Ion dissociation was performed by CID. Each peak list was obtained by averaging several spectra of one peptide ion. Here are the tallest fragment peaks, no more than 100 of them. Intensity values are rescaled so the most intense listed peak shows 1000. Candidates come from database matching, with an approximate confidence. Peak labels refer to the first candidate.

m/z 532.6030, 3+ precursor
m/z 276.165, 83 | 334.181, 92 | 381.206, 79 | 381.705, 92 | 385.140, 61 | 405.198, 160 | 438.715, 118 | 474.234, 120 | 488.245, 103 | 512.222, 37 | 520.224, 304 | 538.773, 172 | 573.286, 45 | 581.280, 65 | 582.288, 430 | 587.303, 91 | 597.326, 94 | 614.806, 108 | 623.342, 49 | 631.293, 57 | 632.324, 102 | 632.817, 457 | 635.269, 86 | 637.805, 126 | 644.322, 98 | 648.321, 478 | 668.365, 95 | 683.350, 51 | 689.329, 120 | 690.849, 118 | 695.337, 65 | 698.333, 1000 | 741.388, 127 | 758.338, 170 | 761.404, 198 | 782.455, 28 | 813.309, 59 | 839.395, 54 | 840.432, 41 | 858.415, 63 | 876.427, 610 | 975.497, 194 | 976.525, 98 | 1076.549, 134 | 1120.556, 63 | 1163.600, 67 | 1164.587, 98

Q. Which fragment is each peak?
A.
276.165	y2 +TR
405.198	y3 +E
648.321	y5 +KD
761.404	y6 +I
381.206	y6²⁺
876.427	y7 +D
438.715	y7²⁺
975.497	y8 +V
488.245	y8²⁺
1163.600	y10 +ST
582.288	y10²⁺
632.817	y11²⁺ +T
698.333	y12²⁺ +M
520.224	b5
1076.549	b10
538.773	b10²⁺
631.293	y5-NH3
858.415	y7-H2O
573.286	y10-H2O²⁺
689.329	y12-H2O²⁺

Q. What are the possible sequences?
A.
1. SIMTSTVDIKDETR | very high

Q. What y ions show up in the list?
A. y2, y3, y5, y6, y7, y8, y10, y11 and y12.